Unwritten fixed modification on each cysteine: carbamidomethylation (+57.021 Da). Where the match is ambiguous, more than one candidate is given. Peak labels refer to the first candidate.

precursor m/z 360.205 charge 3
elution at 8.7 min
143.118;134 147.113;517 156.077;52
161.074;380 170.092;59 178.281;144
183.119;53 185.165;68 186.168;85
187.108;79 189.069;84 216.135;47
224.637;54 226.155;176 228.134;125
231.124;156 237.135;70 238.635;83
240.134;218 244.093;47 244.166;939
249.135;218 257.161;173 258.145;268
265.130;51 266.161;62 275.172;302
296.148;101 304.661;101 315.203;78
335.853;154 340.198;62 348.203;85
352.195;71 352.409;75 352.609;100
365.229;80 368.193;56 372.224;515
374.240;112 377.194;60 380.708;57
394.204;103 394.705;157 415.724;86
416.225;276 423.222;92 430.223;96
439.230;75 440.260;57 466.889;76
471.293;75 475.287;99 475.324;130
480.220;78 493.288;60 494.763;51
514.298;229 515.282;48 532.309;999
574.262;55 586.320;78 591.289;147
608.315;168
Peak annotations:
147.11,y1
183.12,b3^2
226.16,y2-H2O
228.13,internal-VGA
238.64,b4-NH3^2
244.17,y2
249.14,b2-NH3
266.16,b2
296.15,b5-NH3^2
304.66,b5^2
315.20,y3
348.20,b3-NH3
365.23,b3
372.22,y4
471.29,y5
480.22,internal-HVQD
493.29,b4
586.32,y6
591.29,b5-NH3
608.32,b5
Ranked matches:
  KHVQDVGAPK	0.99
Cleavages seen: 8 of 9
Protein: Zinc finger protein ZXDC (ZXDC, Q2QGD7)
Species: Homo sapiens
Precursor neutral mass: 1077.593 Da
Stretches of unproven order: K1-H2

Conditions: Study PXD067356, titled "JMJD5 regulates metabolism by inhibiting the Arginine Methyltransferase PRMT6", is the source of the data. Species listed for the study: Homo sapiens and Mus musculus. The sample: genotype: JMJD5 catalytically dead mutant. Cleavage enzyme: trypsin. The instrument in this experiment was Orbitrap Fusion Lumos; ions were fragmented by HCD.